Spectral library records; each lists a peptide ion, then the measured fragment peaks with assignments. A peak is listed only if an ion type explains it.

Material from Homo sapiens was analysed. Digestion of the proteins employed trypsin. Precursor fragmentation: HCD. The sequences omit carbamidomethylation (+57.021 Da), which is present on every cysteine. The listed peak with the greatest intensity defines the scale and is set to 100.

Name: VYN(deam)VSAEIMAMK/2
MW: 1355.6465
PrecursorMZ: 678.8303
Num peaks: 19
129.103 7 y1-H2O+
130.087 4 y1-NH3+
136.076 86 imm Y
147.113 6 y1+
187.108 5 int(VS)
235.145 100 a2+
263.140 39 b2+
278.154 4 y2+
279.099 7 int(YN(deam))
332.162 4 y3-NH3+
349.191 14 y3+
378.166 60 b3+
480.233 14 y4+
593.315 6 y5+
722.358 13 y6+
793.403 26 y7+
880.428 81 y8+
979.507 26 y9+
1094.524 59 y10+
Certainty: 99%